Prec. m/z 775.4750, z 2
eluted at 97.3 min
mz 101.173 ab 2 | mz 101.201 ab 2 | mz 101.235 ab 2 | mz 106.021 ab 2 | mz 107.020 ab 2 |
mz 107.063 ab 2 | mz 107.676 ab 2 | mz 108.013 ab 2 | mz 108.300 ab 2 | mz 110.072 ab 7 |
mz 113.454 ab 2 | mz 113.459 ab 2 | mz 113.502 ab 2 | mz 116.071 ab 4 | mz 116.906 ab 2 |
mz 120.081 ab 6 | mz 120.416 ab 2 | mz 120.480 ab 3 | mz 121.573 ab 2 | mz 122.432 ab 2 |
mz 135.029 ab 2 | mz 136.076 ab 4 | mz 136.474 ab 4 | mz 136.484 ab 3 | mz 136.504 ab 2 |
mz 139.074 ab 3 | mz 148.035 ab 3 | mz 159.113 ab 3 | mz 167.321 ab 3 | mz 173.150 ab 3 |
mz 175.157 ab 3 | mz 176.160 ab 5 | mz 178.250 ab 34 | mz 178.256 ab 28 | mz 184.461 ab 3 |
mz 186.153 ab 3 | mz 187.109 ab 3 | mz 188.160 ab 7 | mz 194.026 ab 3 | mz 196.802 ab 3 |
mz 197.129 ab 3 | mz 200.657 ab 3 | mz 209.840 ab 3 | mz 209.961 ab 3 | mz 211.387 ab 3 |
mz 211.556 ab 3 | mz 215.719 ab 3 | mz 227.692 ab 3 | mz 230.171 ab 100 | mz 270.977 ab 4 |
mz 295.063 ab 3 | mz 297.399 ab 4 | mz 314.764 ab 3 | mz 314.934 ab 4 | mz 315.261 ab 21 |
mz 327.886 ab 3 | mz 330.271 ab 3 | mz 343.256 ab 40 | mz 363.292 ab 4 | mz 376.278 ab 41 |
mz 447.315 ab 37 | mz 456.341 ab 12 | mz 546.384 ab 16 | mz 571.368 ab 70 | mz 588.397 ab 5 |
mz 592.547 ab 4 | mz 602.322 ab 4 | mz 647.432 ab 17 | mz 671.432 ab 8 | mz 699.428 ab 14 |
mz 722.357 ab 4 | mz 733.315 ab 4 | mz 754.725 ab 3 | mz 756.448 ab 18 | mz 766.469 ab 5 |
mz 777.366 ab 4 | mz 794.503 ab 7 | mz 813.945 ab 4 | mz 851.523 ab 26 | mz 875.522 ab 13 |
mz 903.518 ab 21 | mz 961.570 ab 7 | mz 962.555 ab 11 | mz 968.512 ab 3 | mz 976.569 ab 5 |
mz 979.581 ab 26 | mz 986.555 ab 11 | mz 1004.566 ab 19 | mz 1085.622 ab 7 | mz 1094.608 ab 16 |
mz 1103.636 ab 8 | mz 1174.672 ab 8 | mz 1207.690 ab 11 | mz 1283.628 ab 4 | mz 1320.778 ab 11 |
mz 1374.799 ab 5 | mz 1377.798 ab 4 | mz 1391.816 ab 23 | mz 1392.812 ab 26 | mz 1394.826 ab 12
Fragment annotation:
376.278: y1 +K(tmt)
447.315: y2 +A
546.384: y3 +V
647.432: y4 +T
794.503: y5 +F
851.523: y6 +G
979.581: y7 +Q
1094.608: y8 +D
1207.690: y9 +L
343.256: b1 +(tmt)-L
456.341: b2 +L
571.368: b3 +D
699.428: b4 +Q
756.448: b5 +G
903.518: b6 +F
1004.566: b7 +T
1103.636: b8 +V
1174.672: b9 +A
961.570: y7-H2O
962.555: y7-NH3
986.555: b7-H2O
1085.622: b8-H2O
315.261: a1
671.432: a4
875.522: a6
976.569: a7
766.469: parent-H2O(2+)
120.081: Imm-F
230.171: intact tag
Shortlist:
- (tmt)-LLDQGFTVAK(tmt): 99%
PTMs: a TMT 6/10/11-plex tag on the N-terminus and a TMT 6/10/11-plex tag on K10
Monoisotopic mass: 1548.9281 Da
Mass error: +4.7 ppm
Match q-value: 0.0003
From protein: GIY-YIG nuclease family protein (Dhaf_1088, B8FZS4)
Location: 106-115

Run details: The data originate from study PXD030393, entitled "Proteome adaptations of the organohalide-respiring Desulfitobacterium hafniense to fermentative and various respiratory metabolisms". The sample under study is from Desulfitobacterium hafniense DCB-2. Recorded for this sample: strain: DCB-2; material: cells; extract: OFF-Gel peptide fraction; fraction: 05. Protein cleavage by trypsin. The instrument in this experiment was Orbitrap Fusion Lumos; ions were fragmented by HCD.